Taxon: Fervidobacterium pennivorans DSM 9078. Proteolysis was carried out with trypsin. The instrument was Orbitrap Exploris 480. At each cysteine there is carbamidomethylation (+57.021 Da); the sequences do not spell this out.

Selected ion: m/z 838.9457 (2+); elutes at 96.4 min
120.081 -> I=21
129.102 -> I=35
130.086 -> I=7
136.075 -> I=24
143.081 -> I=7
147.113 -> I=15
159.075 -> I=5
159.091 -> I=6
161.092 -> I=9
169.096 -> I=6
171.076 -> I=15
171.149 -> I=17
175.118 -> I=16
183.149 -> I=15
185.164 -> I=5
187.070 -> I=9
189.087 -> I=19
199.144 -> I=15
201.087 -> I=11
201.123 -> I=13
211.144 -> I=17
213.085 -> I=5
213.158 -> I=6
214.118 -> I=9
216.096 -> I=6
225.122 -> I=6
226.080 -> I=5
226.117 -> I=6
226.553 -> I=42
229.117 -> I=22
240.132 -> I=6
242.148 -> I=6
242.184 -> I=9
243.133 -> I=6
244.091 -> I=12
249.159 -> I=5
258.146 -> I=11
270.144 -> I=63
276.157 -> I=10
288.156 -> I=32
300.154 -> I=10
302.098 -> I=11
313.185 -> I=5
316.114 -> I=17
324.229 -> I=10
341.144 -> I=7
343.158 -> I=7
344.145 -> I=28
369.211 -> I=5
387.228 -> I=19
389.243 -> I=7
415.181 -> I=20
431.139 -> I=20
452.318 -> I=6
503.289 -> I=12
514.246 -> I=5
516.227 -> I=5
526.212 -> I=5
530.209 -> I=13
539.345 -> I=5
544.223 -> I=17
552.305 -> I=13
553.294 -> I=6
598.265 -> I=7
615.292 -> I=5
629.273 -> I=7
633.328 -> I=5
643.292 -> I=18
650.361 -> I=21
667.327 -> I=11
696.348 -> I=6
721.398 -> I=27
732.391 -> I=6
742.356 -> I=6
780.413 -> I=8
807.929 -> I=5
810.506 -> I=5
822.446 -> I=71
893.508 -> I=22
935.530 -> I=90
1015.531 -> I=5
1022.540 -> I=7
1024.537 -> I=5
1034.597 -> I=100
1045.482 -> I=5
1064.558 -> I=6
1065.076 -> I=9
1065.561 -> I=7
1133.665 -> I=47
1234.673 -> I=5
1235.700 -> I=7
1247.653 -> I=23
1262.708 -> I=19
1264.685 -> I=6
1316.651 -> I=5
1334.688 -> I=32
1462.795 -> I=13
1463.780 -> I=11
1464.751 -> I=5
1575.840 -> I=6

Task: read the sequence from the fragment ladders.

The precursor ion (m/z 838.9457, charge 2+) has a neutral mass of 1675.877 Da.

The y ladder begins at 19.018 (water plus a proton) and is read from the C-terminus:
y1 175.118: +156.100 = R
y? 503.289: +328.171 = a gap that this step does not resolve
y? 650.361: +147.072 = F
y? 721.398: +71.037 = A
y? 822.446: +101.048 = T
y? 935.530: +113.084 = L/I
y? 1034.597: +99.067 = V
y? 1133.665: +99.068 = V
y? 1262.708: +129.043 = E
MH+ minus the last y ion: 414.18 = a gap that this step does not resolve

b series read N-terminus first; origin at a proton (1.007):
b2 229.117: +228.110 = a gap that fits D + L/I, or E + V, or M + P (order open)
b3 344.145: +115.028 = D
b4 415.181: +71.036 = A
b5 544.223: +129.042 = E
b6 643.292: +99.069 = V
b7 742.356: +99.064 = V

Putting the steps together: {228.110}DAEVVLTAF{328.171}R. This is not a full sequence. Any L could be I.

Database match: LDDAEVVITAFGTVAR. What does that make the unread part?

LD weighs 228.111, for the gap of 228.110.
GTVA weighs 328.175, for the gap of 328.171.
Peptide mass: 1675.878 Da (calculated).

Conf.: 0.99
What each peak is: immonium F 120.081; y1+ 175.118; a2+ 201.123; b2+ 229.117; GTV-H2O internal 240.132; GTV internal 258.146; AEV internal 300.154; DDA internal 302.098; DAE internal 316.114; b3+ 344.145; b4+ 415.181; DDAE internal 431.139; y5+ 503.289; a5+ 516.227; b5-H2O+ 526.212; b5+ 544.223; y6-NH3+ 633.328; b6+ 643.292; y6+ 650.361; y7+ 721.398; b7+ 742.356; y8+ 822.446; y9+ 935.530; y10+ 1034.597; y11+ 1133.665; y12+ 1262.708
Apparently also in the isolation window: STVVVNEPILKSPQELLDYIEK, 3+, precursor 838.79. Ions: y1+ 147.113; b2+ 189.087; y2+ 276.157; b3+ 288.156; y4+ 552.305; y5+ 667.327; y6+ 780.413; y8+ 1022.540; y10+ 1247.653; y11+ 1334.688